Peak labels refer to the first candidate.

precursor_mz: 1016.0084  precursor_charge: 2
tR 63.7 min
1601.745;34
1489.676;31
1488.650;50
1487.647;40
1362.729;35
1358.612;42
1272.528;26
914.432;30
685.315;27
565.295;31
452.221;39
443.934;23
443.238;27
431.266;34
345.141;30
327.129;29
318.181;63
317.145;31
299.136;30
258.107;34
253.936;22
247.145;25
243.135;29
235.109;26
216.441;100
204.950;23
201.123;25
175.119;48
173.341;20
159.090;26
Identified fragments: 318.181 b3 | 1488.650 y13 isotope | 175.119 y1 | 1358.612 y12 | 1487.647 y13 | 452.221 y4 | 431.266 b4 | 914.432 y8 | 247.145 b2
Putative peptide: FVALLETEDVAYDIGGYR - 90%
PTMs: none
Elemental formula: C93H139N21O30
Precursor error: +1.3 ppm
Bond coverage: 8 of 17
Source protein: phosphoserine transaminase (CAUS1442_LOCUS12577, A0A7S0F4M4)
Species: Craspedostauros australis
Order taken from the database: F1-V2, T7-V10, A11-I14, G15-Y17

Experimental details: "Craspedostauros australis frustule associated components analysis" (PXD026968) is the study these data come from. Organism of origin: Craspedostauros australis. Proteomic characterization of frustule associated components (FACs) from the fouling diatom Craspedostauros australis, to identify the polypeptide (caFAP1) that forms the cell wall coating. Anion-exchange purified FACs were analysed as gel bands, and the whole urea/DTT cell wall extract was analysed in gel pieces. Experimental condition: material: frustule (cell wall) extract. Proteolytic enzyme: trypsin. The instrument was Q Exactive HF.